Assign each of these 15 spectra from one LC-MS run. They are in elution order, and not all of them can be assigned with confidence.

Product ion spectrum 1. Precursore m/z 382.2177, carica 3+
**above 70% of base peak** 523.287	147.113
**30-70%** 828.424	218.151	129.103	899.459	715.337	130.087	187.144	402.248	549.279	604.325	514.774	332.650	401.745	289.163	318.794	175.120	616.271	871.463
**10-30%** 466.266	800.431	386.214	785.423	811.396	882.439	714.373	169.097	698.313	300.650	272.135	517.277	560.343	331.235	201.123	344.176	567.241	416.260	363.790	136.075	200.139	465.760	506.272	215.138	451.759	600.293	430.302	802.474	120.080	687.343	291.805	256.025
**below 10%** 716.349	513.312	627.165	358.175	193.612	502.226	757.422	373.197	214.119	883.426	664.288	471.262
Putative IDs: {"VNETRDVLAK": "99%"}
Modifications: none; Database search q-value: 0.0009
Fragment matches: 523.29 is y9^2, 147.11 is y1, 218.15 is y2, 129.10 is y1-H2O, 715.34 is b6, 130.09 is y1-NH3, 514.77 is y9-NH3^2, 401.75 is y7^2, 466.27 is y8^2, 698.31 is b6-NH3, 331.24 is y3, 201.12 is y2-NH3, 200.14 is y2-H2O, 430.30 is y4, 802.47 is y7, 687.34 is a6, 358.18 is b6^2, 502.23 is ETRD internal, 214.12 is b2

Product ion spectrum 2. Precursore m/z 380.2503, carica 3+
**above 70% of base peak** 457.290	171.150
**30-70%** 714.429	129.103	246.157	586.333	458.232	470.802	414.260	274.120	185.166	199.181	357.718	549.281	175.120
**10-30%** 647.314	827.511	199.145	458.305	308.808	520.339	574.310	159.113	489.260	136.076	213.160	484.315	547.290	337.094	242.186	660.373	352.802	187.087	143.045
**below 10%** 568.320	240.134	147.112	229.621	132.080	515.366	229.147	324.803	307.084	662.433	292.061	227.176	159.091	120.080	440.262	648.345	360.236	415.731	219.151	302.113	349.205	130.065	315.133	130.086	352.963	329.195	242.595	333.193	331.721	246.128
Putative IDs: {"VVLLKEPGKR": "99%"}
Modifications: none; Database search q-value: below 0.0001
Fragment matches: 457.29 is y4, 171.15 is a2, 714.43 is y6, 586.33 is y5, 470.80 is y8^2, 414.26 is y7^2, 185.17 is VL-CO internal, 199.18 is LL-CO internal, 357.72 is y6^2, 175.12 is y1, 827.51 is y7, 199.15 is b2, 520.34 is y9^2, 213.16 is VL internal, 484.32 is LLKE internal, 242.19 is LK internal, 568.32 is y5-H2O, 229.15 is y4^2, 227.18 is LL internal, 440.26 is y4-NH3, 360.24 is y3, 349.21 is y6-NH3^2

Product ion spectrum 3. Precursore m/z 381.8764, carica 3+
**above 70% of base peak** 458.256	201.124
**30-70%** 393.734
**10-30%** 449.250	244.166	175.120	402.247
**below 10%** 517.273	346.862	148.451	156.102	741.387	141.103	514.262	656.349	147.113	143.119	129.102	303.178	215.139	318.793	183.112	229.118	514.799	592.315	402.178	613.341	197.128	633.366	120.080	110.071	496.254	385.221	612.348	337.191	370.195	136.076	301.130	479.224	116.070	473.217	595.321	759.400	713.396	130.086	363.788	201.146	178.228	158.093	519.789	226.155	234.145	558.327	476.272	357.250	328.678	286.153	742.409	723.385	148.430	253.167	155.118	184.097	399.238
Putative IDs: {"DIELRDVQR": "99%"}
Modifications: none; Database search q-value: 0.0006
Fragment matches: 458.26 is y7^2, 201.12 is a2, 393.73 is y6^2, 449.25 is y7-H2O^2, 175.12 is y1, 402.25 is y3, 517.27 is y4, 514.26 is ELRD internal, 656.35 is y5-NH3, 303.18 is y2, 229.12 is b2, 514.80 is y8^2, 385.22 is y3-NH3, 337.19 is y5^2, 158.09 is y1-NH3, 328.68 is y5-NH3^2, 286.15 is y2-NH3, 399.24 is ELR internal

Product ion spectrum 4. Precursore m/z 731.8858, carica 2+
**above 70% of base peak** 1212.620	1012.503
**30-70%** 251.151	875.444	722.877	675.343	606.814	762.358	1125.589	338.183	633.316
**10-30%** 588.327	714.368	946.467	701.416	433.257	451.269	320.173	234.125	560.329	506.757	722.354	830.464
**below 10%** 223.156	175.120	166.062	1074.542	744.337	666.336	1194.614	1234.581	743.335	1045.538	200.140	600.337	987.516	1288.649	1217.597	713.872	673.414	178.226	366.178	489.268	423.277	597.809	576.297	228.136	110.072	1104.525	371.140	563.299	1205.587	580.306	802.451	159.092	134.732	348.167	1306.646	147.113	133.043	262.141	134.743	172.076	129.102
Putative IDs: {"LHSLHLEGGC[Carbamidomethyl]LAR": "99%"}
Modifications: carbamidomethylation on C10; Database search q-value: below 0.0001
Fragment matches: 1212.62 is y11, 1012.50 is y9, 251.15 is b2, 875.44 is y8, 722.88 is parent-H2O^2, 675.34 is y12^2, 606.81 is y11^2, 762.36 is y7, 1125.59 is y10, 338.18 is b3, 633.32 is y6, 588.33 is b5, 701.42 is b6, 433.26 is b4-H2O, 451.27 is b4, 320.17 is b3-H2O, 560.33 is a5, 506.76 is y9^2, 223.16 is a2, 175.12 is y1, 666.34 is y12-H2O^2, 1194.61 is y11-H2O, 1288.65 is b12, 673.41 is a6, 597.81 is y11-H2O^2, 576.30 is y5, 110.07 is Imm-H, 1104.53 is b10, 563.30 is y10^2, 133.04 is Imm-C(cam)

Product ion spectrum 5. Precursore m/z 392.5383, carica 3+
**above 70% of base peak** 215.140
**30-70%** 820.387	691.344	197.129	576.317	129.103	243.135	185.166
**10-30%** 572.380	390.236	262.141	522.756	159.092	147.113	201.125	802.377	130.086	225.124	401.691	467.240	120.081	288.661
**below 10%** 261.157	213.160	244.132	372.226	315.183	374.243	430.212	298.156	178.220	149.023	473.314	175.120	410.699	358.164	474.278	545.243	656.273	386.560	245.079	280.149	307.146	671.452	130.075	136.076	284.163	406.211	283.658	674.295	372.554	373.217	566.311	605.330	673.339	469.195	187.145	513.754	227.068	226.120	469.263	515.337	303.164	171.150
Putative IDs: {"IELEDWKDK": "99%"}
Modifications: none; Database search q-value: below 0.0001
Fragment matches: 215.14 is a2, 820.39 is y6, 691.34 is y5, 576.32 is y4, 129.10 is y1-H2O, 243.14 is b2, 390.24 is y3, 262.14 is y2, 522.76 is y8-H2O^2, 159.09 is Imm-W, 147.11 is y1, 802.38 is y6-H2O, 130.09 is y1-NH3, 225.12 is b2-H2O, 401.69 is y6-H2O^2, 467.24 is y7^2, 288.66 is y4^2, 244.13 is y2-H2O, 372.23 is y3-H2O, 315.18 is WK internal, 430.21 is DWK internal, 410.70 is y6^2, 358.16 is LED internal, 245.08 is ED internal, 280.15 is y4-NH3^2, 673.34 is y5-H2O, 227.07 is ED-H2O internal

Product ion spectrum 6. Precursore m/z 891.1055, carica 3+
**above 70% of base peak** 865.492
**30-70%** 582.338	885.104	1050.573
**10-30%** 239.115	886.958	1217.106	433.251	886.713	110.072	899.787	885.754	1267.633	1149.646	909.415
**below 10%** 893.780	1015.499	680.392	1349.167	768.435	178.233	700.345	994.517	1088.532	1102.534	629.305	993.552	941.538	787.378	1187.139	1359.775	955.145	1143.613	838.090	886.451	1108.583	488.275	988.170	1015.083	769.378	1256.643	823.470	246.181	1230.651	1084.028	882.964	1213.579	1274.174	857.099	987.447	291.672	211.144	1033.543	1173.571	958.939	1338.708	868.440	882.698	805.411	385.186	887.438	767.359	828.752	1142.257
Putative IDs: {"HTSGIYSIRPSNSQVFNVYC[Carbamidomethyl]DVK": "90%"}
Modifications: carbamidomethylation on C20; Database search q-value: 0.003
Fragment matches: 885.10 is parent-H2O^3, 239.12 is b2, 1217.11 is y21^2, 110.07 is Imm-H, 1267.63 is y22^2, 994.52 is b18^2, 1088.53 is y18^2, 246.18 is y2, 1213.58 is b21^2, 1173.57 is y20^2, 805.41 is b15-H2O^2

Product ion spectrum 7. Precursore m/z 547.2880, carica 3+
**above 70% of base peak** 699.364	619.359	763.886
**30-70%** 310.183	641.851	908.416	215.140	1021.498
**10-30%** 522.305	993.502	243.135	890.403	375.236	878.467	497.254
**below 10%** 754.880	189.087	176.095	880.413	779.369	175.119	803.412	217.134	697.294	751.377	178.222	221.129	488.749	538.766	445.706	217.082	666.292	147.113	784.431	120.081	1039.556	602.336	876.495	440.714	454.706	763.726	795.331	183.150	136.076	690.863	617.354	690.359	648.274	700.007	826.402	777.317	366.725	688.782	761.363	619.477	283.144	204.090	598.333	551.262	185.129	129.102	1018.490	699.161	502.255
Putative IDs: {"LEDSRYGSLPFSIR": "99%"}
Modifications: none; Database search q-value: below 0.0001
Fragment matches: 699.36 is y12^2, 619.36 is y5, 763.89 is y13^2, 310.18 is y5^2, 641.85 is y11^2, 908.42 is b8, 215.14 is a2, 1021.50 is b9, 522.31 is y4, 993.50 is a9, 243.14 is b2, 890.40 is b8-H2O, 375.24 is y3, 754.88 is y13-H2O^2, 880.41 is a8, 175.12 is y1, 445.71 is b8-H2O^2, 120.08 is Imm-F, 1039.56 is y9, 602.34 is y5-NH3, 876.50 is y8, 454.71 is b8^2, 136.08 is Imm-Y, 690.86 is y12-H2O^2+i, 690.36 is y12-H2O^2, 366.73 is y6^2, 598.33 is y10^2, 551.26 is b10-NH3^2

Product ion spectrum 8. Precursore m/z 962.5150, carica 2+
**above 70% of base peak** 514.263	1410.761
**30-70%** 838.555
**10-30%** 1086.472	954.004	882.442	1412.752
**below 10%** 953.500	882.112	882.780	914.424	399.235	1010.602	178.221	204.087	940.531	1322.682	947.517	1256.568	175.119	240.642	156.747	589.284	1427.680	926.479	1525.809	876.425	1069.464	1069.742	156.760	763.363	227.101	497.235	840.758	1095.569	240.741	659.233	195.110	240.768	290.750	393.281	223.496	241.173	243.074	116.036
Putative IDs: {"RLEDPSSEGDGILGPIIR": "90%"}
Modifications: none; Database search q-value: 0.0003
Fragment matches: 514.26 is b4, 1410.76 is y14, 838.56 is y8, 1086.47 is b10, 954.00 is parent-NH3^2, 953.50 is parent-H2O^2, 914.42 is b8, 399.24 is b3, 1010.60 is y10, 1256.57 is b12, 175.12 is y1, 497.24 is b4-NH3

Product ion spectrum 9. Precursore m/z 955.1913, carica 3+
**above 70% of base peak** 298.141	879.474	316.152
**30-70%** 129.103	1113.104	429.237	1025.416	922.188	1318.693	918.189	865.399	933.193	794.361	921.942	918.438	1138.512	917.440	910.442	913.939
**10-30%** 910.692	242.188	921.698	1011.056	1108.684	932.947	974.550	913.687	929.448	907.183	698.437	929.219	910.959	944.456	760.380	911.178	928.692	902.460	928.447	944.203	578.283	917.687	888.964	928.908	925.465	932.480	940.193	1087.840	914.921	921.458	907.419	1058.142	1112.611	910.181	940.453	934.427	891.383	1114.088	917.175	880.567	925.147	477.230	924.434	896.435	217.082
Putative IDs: {"VKPQQLVQHFEIDVDIFEPQGIRK": "60%", "something else": "40%"}
Fragment matches: 129.10 is y1-H2O, 1318.69 is y22^2, 974.55 is y8, 698.44 is y6, 888.96 is b15^2

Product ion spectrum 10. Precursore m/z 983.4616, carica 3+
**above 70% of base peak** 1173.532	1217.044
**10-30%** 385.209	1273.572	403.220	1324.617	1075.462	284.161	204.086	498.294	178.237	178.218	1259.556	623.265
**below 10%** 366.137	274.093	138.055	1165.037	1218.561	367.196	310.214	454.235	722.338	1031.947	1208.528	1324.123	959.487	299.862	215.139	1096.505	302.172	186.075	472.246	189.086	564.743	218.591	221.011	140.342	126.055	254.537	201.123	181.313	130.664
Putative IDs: {"STLTLSPVSFENEHFYLC[Carbamidomethyl]TVMC[Carbamidomethyl]GQK": "90%"}
Modifications: carbamidomethylation on C18 and carbamidomethylation on C22; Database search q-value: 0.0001
Fragment matches: 1173.53 is y19^2, 1217.04 is y20^2, 385.21 is b4-H2O, 1273.57 is y21^2, 403.22 is b4, 1324.62 is y22^2+i, 1075.46 is y17^2, 284.16 is b3-H2O, 498.29 is b5-H2O, 1259.56 is y10, 623.27 is y5, 722.34 is y6, 1031.95 is y16^2, 1208.53 is y20-NH3^2, 1324.12 is y22^2, 215.14 is TL internal, 1096.51 is y9, 302.17 is b3, 189.09 is b2, 201.12 is LS internal

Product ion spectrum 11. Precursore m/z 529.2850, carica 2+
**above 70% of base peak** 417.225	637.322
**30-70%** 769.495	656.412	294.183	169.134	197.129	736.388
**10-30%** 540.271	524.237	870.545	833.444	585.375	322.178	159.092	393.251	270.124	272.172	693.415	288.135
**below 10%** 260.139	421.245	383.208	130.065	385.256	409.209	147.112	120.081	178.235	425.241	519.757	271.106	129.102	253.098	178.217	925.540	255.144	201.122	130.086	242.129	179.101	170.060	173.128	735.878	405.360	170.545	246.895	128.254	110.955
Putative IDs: {"[Gln->pyro-Glu]-QLPVLDDFK": "99%"}
Modifications: cyclisation to pyroglutamate on the N-terminus; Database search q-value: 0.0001
Fragment matches: 417.23 is y7^2, 637.32 is y5, 294.18 is y2, 197.13 is a2, 736.39 is y6, 540.27 is PVLDD internal, 524.24 is y4, 833.44 is y7, 322.18 is b3, 393.25 is a4, 421.25 is b4, 409.21 is y3, 147.11 is y1, 120.08 is Imm-F, 425.24 is PVLD internal, 129.10 is y1-H2O, 130.09 is y1-NH3
Probable co-eluting peptide: WTIASLIPR, charge 2, m/z 528.82; its peaks: 272.17 is y2, 288.14 is b2, 385.26 is y3, 585.38 is y5, 656.41 is y6, 769.50 is y7, 870.55 is y8

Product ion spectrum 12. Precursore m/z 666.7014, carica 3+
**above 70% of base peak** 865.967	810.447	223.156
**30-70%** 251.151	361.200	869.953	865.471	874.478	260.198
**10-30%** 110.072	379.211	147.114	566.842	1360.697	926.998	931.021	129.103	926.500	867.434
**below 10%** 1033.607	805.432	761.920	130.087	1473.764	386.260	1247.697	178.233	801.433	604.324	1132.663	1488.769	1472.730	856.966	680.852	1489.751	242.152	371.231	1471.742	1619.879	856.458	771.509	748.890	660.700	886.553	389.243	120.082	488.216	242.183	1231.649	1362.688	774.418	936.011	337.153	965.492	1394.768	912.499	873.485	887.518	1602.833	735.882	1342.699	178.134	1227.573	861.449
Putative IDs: {"HIQPGAFDVFDRLLELK": "99%"}
Modifications: none; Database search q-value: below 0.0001
Fragment matches: 865.97 is y15-NH3^2, 810.45 is y14^2, 223.16 is a2, 251.15 is b2, 361.20 is b3-H2O, 869.95 is b15^2, 865.47 is y15-H2O^2, 874.48 is y15^2, 260.20 is y2, 110.07 is Imm-H, 379.21 is b3, 147.11 is y1, 566.84 is y9^2, 927.00 is b16^2+i, 931.02 is y16^2, 129.10 is y1-H2O, 926.50 is b16^2, 1033.61 is y8, 805.43 is b14^2, 761.92 is y13^2, 130.09 is y1-NH3, 386.26 is y6^2, 1247.70 is y10, 801.43 is y14-H2O^2, 604.32 is b6, 242.15 is IQ internal, 371.23 is y3-H2O, 1619.88 is y14, 771.51 is y6, 748.89 is b13^2, 660.70 is parent-H2O^3, 389.24 is y3, 120.08 is Imm-F, 488.22 is PGAFD internal, 965.49 is b9, 1394.77 is y11, 1227.57 is b11, 861.45 is b15-NH3^2

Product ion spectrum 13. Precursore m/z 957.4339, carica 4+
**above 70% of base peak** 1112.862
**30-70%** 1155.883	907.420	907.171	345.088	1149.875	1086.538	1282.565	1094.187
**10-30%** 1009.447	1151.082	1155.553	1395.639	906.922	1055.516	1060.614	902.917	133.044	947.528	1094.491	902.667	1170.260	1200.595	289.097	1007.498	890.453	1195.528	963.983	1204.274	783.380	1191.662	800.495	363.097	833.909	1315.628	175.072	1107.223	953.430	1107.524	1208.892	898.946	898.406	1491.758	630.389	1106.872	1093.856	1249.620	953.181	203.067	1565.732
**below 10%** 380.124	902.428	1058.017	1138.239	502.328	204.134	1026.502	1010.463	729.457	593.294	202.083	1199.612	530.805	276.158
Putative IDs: {"DSC[Carbamidomethyl]QGDSGGPHVTEVEGTSFLTGIISWGEEC[Carbamidomethyl]AMKGK": "99%"}
Modifications: carbamidomethylation on C3 and carbamidomethylation on C31; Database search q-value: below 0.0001
Fragment matches: 1112.86 is y32^3, 1155.88 is y33^3+i, 907.42 is y34^4+2i, 907.17 is y34^4+i, 345.09 is b3-H2O, 1086.54 is y20^2, 1282.57 is y11, 1094.19 is y31^3+i, 1009.45 is y9, 1155.55 is y33^3, 1395.64 is y12, 906.92 is y34^4, 1055.52 is y30^3, 133.04 is Imm-C(cam), 1200.60 is y22^2, 289.10 is C[Carbamidomethyl]Q internal, 1007.50 is y18^2, 890.45 is y16^2, 1195.53 is y10, 963.98 is y17^2, 783.38 is y14^2, 363.10 is b3, 833.91 is y15^2, 1315.63 is y24^2, 175.07 is a2, 953.43 is parent-NH3^4+i, 1208.89 is y34^3, 1093.86 is y31^3, 953.18 is parent-NH3^4, 203.07 is b2, 1565.73 is y14, 1058.02 is y19^2, 204.13 is y2, 1026.50 is y29^3, 202.08 is SGG internal

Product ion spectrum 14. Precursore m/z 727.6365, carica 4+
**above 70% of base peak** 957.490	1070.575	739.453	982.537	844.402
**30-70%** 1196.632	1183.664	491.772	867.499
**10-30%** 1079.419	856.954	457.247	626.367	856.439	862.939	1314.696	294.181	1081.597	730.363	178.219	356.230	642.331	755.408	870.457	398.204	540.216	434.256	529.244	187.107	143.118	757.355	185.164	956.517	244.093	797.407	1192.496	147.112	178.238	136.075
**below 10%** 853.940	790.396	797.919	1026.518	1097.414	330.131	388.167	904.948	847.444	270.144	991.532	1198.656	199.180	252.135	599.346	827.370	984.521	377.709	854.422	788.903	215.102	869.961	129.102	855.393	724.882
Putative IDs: {"GLIRDALQDVDPATQMLLLNC[Carbamidomethyl]LYFK": "99%"}
Modifications: carbamidomethylation on C21; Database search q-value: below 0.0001
Fragment matches: 957.49 is y7, 1070.58 is y8, 739.45 is b7, 982.54 is b9, 844.40 is y6, 1196.63 is b11, 1183.66 is y9, 491.77 is b9^2, 867.50 is b8, 457.25 is y3, 626.37 is b6, 856.44 is y14^2, 862.94 is b16^2, 1314.70 is y10, 294.18 is y2, 1081.60 is b10, 730.36 is y5, 642.33 is PATQML internal, 398.20 is PATQ internal, 434.26 is b8^2, 529.24 is PATQM internal, 187.11 is DV-CO internal, 143.12 is a2, 244.09 is QD internal, 797.41 is b15^2, 147.11 is y1, 136.08 is Imm-Y, 853.94 is b16-H2O^2, 330.13 is DVD internal, 388.17 is LNC[Carbamidomethyl] internal, 904.95 is y15-H2O^2, 847.44 is y14-H2O^2, 270.14 is PAT internal, 252.14 is PAT-H2O internal, 827.37 is y6-NH3, 854.42 is b16-NH3^2, 788.90 is b15-NH3^2, 215.10 is DV internal, 129.10 is y1-H2O, 724.88 is b14-NH3^2

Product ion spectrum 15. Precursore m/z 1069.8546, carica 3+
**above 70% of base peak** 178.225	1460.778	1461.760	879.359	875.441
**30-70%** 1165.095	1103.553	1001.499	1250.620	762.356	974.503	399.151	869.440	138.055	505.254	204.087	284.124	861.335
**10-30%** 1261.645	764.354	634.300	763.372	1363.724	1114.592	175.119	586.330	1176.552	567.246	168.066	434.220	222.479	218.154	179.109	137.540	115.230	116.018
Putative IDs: {"MYPADDSVPLSAGTVDQPLFEVIQEAMQR": "90%"}
Modifications: none; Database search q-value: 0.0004
Fragment matches: 1460.78 is y12, 879.36 is b8, 875.44 is y7, 1165.10 is y21^2, 1103.55 is y9, 1250.62 is y10, 762.36 is y6, 974.50 is y8, 399.15 is PADD internal, 505.25 is y4, 284.12 is PAD internal, 861.34 is b8-H2O, 634.30 is y5, 1363.72 is y11, 175.12 is y1, 434.22 is y3

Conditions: The proteins were cleaved with trypsin. The instrument was Orbitrap Fusion Lumos, and the fragmentation method was HCD.